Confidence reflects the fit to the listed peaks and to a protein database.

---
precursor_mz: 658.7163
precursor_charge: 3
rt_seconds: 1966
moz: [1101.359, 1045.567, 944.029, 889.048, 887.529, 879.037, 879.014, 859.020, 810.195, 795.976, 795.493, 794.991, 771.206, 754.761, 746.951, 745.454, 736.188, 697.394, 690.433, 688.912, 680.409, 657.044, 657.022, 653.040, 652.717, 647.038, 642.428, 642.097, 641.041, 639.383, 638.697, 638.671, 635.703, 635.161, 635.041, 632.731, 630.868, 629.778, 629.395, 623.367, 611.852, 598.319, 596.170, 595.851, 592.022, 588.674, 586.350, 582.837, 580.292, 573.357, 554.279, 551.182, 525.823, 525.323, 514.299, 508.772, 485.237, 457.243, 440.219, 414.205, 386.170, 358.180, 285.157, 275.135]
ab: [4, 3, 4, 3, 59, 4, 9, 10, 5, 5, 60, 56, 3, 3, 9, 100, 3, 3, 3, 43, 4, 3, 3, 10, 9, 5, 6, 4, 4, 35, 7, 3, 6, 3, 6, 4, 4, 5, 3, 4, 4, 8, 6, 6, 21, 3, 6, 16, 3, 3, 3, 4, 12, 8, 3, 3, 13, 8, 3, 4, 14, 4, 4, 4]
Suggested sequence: AEGQVLVLDGRGHLLGRLA, very strong, 99%
Modified residues: none
Formula: C86H148N28O25
Precursor error: +5.1 ppm
Observed mass: 1973.127 Da
Order taken from the database: G10-H13, L14-A19
Explained peaks: 745.454 y(14)^2, 795.493 y(15)^2 iso1, 887.529 y(17)^2, 794.991 y(15)^2, 688.912 y(13)^2, 639.383 y(12)^2, 592.022 y(17)^3, 582.837 y(11)^2, 386.170 b(4), 485.237 b(5), 653.040 prec-17^3, 859.020 y(16)^2, 652.717 prec-18^3, 879.014 y(17)-17^2, 457.243 a(5), 598.319 b(6), 525.323 y(10)^2, 642.428 y(6), 635.041 y(18)^3, 285.157 internal-GQV, 630.868 y(12)-17^2, 680.409 y(13)-17^2, 697.394 b(7)

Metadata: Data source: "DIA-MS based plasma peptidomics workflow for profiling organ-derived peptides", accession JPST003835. Sampled organism(s): Mus musculus. Experimental condition: material: liver; extract: endogenous peptide extract. Protease treatment was omitted before the peptides were measured. Note that the instrument was timsTOF HT.